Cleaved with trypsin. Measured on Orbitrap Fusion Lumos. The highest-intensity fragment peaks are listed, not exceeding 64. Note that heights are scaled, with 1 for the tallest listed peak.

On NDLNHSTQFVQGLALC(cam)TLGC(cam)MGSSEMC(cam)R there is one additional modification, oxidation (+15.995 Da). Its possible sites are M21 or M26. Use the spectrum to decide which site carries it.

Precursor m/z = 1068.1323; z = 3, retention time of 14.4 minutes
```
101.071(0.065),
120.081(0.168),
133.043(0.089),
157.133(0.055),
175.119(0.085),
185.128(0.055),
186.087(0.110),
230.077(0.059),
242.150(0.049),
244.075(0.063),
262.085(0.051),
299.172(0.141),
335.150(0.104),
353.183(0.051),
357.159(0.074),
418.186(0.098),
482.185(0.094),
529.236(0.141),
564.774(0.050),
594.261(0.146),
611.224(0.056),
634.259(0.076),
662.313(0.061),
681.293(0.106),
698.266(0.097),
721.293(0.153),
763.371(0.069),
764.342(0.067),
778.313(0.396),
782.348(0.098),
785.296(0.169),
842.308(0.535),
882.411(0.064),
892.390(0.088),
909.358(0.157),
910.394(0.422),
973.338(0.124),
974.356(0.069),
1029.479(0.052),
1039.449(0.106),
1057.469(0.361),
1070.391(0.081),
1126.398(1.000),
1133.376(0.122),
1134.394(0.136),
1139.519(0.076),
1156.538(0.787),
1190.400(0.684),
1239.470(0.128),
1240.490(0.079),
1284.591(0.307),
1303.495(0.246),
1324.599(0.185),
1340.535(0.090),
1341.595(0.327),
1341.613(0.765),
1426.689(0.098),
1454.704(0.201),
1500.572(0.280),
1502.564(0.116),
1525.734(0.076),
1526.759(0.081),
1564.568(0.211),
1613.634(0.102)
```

Supporting ion data: y5 at 698.266, y6 at 785.296 and y7 at 842.308. Fit: M26, not M21. The modification is assigned to M26: NDLNHSTQFVQGLALC(cam)TLGC(cam)MGSSEM(ox)C(cam)R.

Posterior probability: 99%
Interpreted peaks:
m/z 175.12: y1
m/z 335.15: y2
m/z 482.19: y3
m/z 611.22: y4
m/z 698.27: y5
m/z 785.30: y6
m/z 842.31: y7
m/z 973.34: y8
m/z 1133.38: y9
m/z 1190.40: y10
m/z 1303.50: y11
m/z 1564.57: y13
m/z 230.08: b2
m/z 594.26: b5
m/z 681.29: b6
m/z 782.35: b7
m/z 910.39: b8
m/z 1057.47: b9
m/z 529.24: b9++
m/z 1156.54: b10
m/z 1284.59: b11
m/z 1341.61: b12
m/z 1454.70: b13
m/z 1525.73: b14
m/z 763.37: b14++
m/z 418.19: y3-CH4SO
m/z 634.26: y5-CH4SO
m/z 721.29: y6-CH4SO
m/z 778.31: y7-CH4SO
m/z 909.36: y8-CH4SO
m/z 1126.40: y10-CH4SO
m/z 1340.54: y12-CH4SO
m/z 1500.57: y13-CH4SO
m/z 764.34: b7-H2O
m/z 892.39: b8-H2O
m/z 1039.45: b9-H2O
m/z 1139.52: b10-NH3
m/z 1324.60: b12-NH3
m/z 662.31: b12-H2O++
m/z 1029.48: a9
m/z 157.13: LA-CO internal
m/z 185.13: LA internal
m/z 186.09: QG internal
m/z 242.15: GLA internal
m/z 244.08: C(cam)T-H2O internal
m/z 262.09: C(cam)T internal
m/z 299.17: QGL internal
m/z 101.07: imm. Q
m/z 120.08: imm. F
m/z 133.04: imm. C(cam)